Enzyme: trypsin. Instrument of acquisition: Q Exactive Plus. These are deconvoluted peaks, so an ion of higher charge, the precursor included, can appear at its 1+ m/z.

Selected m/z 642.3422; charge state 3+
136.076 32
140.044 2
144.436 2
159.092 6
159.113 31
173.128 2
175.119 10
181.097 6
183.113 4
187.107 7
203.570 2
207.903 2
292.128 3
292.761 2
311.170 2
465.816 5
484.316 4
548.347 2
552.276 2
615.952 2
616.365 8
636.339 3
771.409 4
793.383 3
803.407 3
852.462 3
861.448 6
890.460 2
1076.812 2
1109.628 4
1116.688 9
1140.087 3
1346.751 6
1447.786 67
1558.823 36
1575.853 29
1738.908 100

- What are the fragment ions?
  y1 = 175.12, y4 = 548.35, y7 2+ = 465.82, y9 = 1116.69, y10 2+ = 616.37, y11 = 1346.75, y12 = 1447.79, y13 = 1575.85, y14 = 1738.91, b2 = 187.11, y13-NH3 = 1558.82, y14-NH3 2+ = 861.45, a2 = 159.11, p-H2O 3+ = 636.34, internal-YQ = 292.13, Y immonium = 136.08

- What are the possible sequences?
  SVYQTDDADRLILLFR, 0.99